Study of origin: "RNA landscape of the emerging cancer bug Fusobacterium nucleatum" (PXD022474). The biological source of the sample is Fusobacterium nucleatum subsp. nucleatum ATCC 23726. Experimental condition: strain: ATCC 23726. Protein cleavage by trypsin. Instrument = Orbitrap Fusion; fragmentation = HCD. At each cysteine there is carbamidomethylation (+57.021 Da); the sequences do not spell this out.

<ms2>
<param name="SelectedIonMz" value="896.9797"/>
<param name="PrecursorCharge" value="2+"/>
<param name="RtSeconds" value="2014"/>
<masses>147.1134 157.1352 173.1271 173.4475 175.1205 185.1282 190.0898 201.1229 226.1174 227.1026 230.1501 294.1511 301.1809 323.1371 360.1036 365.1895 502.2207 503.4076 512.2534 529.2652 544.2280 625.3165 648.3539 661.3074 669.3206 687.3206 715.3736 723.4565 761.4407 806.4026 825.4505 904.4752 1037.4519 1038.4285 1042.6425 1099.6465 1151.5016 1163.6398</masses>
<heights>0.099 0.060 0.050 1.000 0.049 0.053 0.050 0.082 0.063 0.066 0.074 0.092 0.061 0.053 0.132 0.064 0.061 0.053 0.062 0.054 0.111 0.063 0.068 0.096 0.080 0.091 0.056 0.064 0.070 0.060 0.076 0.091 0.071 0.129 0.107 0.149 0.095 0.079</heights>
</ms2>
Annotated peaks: 147.1134 y1 +K | 294.1511 y2 +M(+15.99) | 365.1895 y3 +A | 512.2534 y4 +F | 825.4505 y7 +ISL | 1163.6398 y11 | 502.2207 b5 | 687.3206 b7 +KG | 230.1501 y2-CH4SO | 1099.6465 y11-CH4SO | 669.3206 b7-H2O
Call: GTLDDKGPAIISLFAM(+15.99)K
Estimated probability: 0.99
Elemental formula: C80H133N19O25S
Monoisotopic mass: 1791.9441 Da
Cleavages seen: 8 of 16
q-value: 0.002
Source protein: Putative dipeptidase (pepD2, D5RFX7)
Location: 111-127
Protein's organism: Fusobacterium nucleatum
Measured neutral mass: 1791.945 Da
Order taken from the database: G1-D5, P8-I10, I11-L13